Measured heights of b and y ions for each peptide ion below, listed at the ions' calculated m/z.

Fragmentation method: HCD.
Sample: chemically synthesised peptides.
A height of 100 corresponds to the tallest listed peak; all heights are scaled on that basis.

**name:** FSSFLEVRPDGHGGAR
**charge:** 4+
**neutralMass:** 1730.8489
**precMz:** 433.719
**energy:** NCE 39
Ion m/z,Abund,assignment
766.359,41,y8
705.865,30,y13^2+
632.331,100,y12^2+
575.789,63,y11^2+
554.279,56,y6
511.268,69,y10^2+
497.258,8,y5
383.683,16,y8^2+
360.199,36,y4
303.178,13,y3
249.133,6,y5^2+
235.108,17,b2
175.119,82,y1

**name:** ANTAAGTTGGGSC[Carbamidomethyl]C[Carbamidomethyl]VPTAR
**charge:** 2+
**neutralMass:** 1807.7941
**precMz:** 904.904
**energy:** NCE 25
Ion m/z,Abund,assignment
1634.690,3,b18
1522.674,3,y16
1451.637,28,y15
1380.599,56,y14
1365.552,23,b15
1323.578,18,y13
1266.484,3,b14
1222.530,50,y12
1121.483,65,y11
1106.453,1,b13
1064.461,22,y10
1007.440,17,y9
950.418,10,y8
946.422,2,b12
869.386,2,y18^2+
863.386,10,y7
859.390,1,b11
812.364,19,y17^2+
802.369,3,b10
761.840,18,y16^2+
745.348,3,b9
726.322,16,y15^2+
703.356,4,y6
690.803,7,y14^2+
688.326,6,b8
662.293,2,y13^2+
611.769,2,y12^2+
587.278,8,b7
543.325,8,y5
486.231,5,b6
444.257,100,y4
429.209,15,b5
358.172,12,b4
347.204,3,y3
287.135,9,b3
246.156,4,y2
186.087,3,b2
175.119,6,y1

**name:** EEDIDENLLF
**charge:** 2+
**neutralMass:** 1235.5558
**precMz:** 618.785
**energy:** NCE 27
Ion m/z,Abund,assignment
1071.484,9,b9
958.400,100,b8
845.316,98,b7
731.273,12,b6
602.230,11,b5
487.203,7,b4
374.119,10,b3
279.170,52,y2
259.092,3,b2
166.086,96,y1

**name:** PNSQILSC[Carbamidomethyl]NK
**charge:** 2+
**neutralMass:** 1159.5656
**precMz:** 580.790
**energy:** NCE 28
Ion m/z,Abund,assignment
1063.520,46,y9
949.477,69,y8
862.445,17,y7
734.387,55,y6
653.362,22,b6
621.302,100,y5
540.278,58,b5
508.218,78,y4
427.194,29,b4
421.186,27,y3
299.135,30,b3
261.156,16,y2
212.103,94,b2
147.113,56,y1

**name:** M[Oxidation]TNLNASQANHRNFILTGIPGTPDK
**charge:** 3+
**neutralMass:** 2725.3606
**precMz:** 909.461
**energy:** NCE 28
Ion m/z,Abund,assignment
1184.595,13,b22^2+
1126.083,14,y21^2+
1069.061,14,y20^2+
1057.034,13,b19^2+
1000.492,16,b18^2+
998.552,14,y10
925.997,12,y17^2+
921.457,16,b16^2+
890.479,13,y16^2+
885.468,11,y9
808.373,13,b14^2+
784.420,16,y8
727.398,18,y7
614.314,100,y6
476.217,21,b4
363.133,20,b3
359.193,82,y3
249.090,58,b2
147.113,20,y1

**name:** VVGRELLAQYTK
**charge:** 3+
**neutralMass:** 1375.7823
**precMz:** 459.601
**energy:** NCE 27
Ion m/z,Abund,assignment
767.477,1,b7
723.404,3,y6
654.393,6,b6
639.364,53,y11^2+
610.320,13,y5
589.830,100,y10^2+
539.282,3,y4
483.790,1,b9^2+
411.224,5,y3
362.205,1,y6^2+
327.700,1,b6^2+
305.663,1,y5^2+
271.158,1,b5^2+
270.145,1,y4^2+
256.166,1,b3
248.160,3,y2
199.144,10,b2
147.113,6,y1

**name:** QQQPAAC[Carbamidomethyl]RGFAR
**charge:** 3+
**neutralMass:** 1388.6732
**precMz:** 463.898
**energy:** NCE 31
Ion m/z,Abund,assignment
631.315,5,y11^2+
608.288,1,b11^2+
572.769,1,b10^2+
567.285,30,y10^2+
503.256,100,y9^2+
454.730,14,y8^2+
450.246,3,y4
419.211,10,y7^2+
393.224,1,y3
385.183,1,b3
383.693,4,y6^2+
303.677,1,y5^2+
257.124,5,b2
246.156,1,y2
175.119,6,y1

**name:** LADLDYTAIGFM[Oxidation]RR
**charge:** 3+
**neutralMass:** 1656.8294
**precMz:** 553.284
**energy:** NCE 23
Ion m/z,Abund,assignment
772.880,40,y13^2+
742.366,1,b13^2+
737.361,100,y12^2+
691.330,1,b6
679.848,16,y11^2+
623.306,24,y10^2+
565.792,11,y9^2+
528.266,1,b5
484.261,2,y8^2+
433.737,1,y7^2+
413.239,2,b4
398.218,1,y6^2+
341.676,1,y5^2+
300.155,13,b3
185.128,29,b2
175.119,1,y1

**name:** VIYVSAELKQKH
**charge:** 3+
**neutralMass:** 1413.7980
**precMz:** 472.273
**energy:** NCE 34
Ion m/z,Abund,assignment
1202.653,1,y10
1039.589,3,y9
1003.582,1,b9
940.521,23,y8
853.489,4,y7
782.452,5,y6
658.372,4,y11^2+
653.409,6,y5
601.830,12,y10^2+
540.325,7,y4
520.298,11,y9^2+
502.295,1,b9^2+
475.292,1,b4
470.764,22,y8^2+
427.248,5,y7^2+
412.230,6,y3
391.730,2,y6^2+
376.223,3,b3
327.208,3,y5^2+
284.172,7,y2
270.666,1,y4^2+
213.160,30,b2
156.077,100,y1

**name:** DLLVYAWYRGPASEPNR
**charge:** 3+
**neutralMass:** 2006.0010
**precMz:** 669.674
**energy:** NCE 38
Ion m/z,Abund,assignment
1621.801,1,b14
889.952,19,y15^2+
833.410,50,y14^2+
827.401,32,y8
783.876,81,y13^2+
770.379,11,y7
702.344,31,y12^2+
673.326,3,y6
666.826,19,y11^2+
602.289,5,y5
573.786,9,y10^2+
515.257,3,y4
492.254,5,y9^2+
441.271,4,b4
386.215,51,y3
342.202,42,b3
289.162,1,y2
229.118,100,b2
175.119,31,y1

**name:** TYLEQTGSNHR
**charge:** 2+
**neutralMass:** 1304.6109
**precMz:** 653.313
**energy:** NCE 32
Ion m/z,Abund,assignment
1041.507,47,y9
928.423,67,y8
799.381,62,y7
671.322,63,y6
635.304,5,b5
602.789,7,y10^2+
570.274,42,y5
521.257,36,y9^2+
513.253,15,y4
507.245,8,b4
464.715,10,y8^2+
426.221,7,y3
400.194,7,y7^2+
378.202,24,b3
312.178,11,y2
265.118,100,b2
175.119,21,y1

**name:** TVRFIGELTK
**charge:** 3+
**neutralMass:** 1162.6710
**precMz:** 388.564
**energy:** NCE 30
Ion m/z,Abund,assignment
916.525,7,b8
807.461,4,y7
803.441,13,b7
674.398,18,b6
660.393,5,y6
617.377,8,b5
547.309,100,y5
531.819,63,y9^2+
504.293,66,b4
490.287,13,y4
482.285,61,y8^2+
458.766,2,b8^2+
361.245,43,y3
357.224,59,b3
337.703,2,b6^2+
274.158,1,y5^2+
252.650,5,b4^2+
248.160,81,y2
201.123,14,b2
181.126,2,y3^2+
179.116,5,b3^2+
147.113,56,y1

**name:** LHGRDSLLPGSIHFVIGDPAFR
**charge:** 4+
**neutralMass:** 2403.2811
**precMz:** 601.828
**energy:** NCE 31
Ion m/z,Abund,assignment
1158.605,3,y10
1021.547,14,y9
913.502,3,y17^2+
892.500,30,b8
874.478,24,y8
815.447,3,b15^2+
813.444,5,y15^2+
779.416,44,b7
775.410,36,y7
765.912,3,b14^2+
764.406,6,y21^3+
756.902,72,y14^2+
718.720,11,y20^3+
708.375,9,y13^2+
692.378,14,b13^2+
679.864,2,y12^2+
666.332,6,b6
662.326,28,y6
623.849,5,b12^2+
605.304,5,y5
579.806,9,y10^2+
567.307,17,b11^2+
543.967,9,b15^3+
511.277,17,y9^2+
510.944,14,b14^3+
504.937,20,y14^3+
495.280,2,b9^2+
490.277,100,y4
461.921,27,b13^3+
446.754,55,b8^2+
437.743,2,y8^2+
424.568,4,y11^3+
393.224,2,y3
390.212,48,b7^2+
388.208,2,y7^2+
333.670,9,b6^2+
290.154,5,b5^2+
251.150,22,b2
245.642,7,y4^2+
175.119,11,y1